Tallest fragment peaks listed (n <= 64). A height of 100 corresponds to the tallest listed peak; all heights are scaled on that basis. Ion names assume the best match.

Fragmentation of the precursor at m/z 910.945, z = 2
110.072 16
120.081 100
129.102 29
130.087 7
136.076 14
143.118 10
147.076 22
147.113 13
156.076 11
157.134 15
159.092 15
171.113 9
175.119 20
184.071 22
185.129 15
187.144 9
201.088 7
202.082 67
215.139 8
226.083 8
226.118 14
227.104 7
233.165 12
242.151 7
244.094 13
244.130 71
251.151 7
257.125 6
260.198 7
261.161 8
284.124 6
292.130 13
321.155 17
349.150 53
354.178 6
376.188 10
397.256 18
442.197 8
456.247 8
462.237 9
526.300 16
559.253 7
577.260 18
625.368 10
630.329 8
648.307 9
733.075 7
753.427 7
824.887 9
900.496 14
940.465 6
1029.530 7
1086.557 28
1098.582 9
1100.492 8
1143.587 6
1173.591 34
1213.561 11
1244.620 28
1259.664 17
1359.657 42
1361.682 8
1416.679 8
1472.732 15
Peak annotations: 110.072 = imm. H, 120.081 = imm. F, 129.102 = y1-H2O, 130.087 = y1-NH3, 147.113 = y1, 184.071 = b2-H2O, 202.082 = b2, 233.165 = internal FI-CO, 251.151 = internal HI, 260.198 = y2, 261.161 = internal FI, 321.155 = a3, 349.150 = b3, 376.188 = internal FID, 397.256 = y3, 462.237 = b4, 526.300 = y4, 559.253 = b5-H2O, 577.260 = b5, 625.368 = y5, 648.307 = b6, 753.427 = y6, 900.496 = y7, 1029.530 = y8, 1086.557 = y9, 1173.591 = y10, 1244.620 = y11, 1359.657 = y12, 1472.732 = y13
Peptide matches:
* [+57.0215]-SGFIDASGEFQVEHIK (likely, 75%)
* something unlisted (unlikely, 25%)

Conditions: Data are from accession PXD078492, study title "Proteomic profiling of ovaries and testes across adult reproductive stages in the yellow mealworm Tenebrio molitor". The sample was sourced from Tenebrio molitor. Experimental condition: material: ovary; time: 1 days post-eclosion. Digest: trypsin. Note that the data were acquired on Q Exactive HF with HCD fragmentation.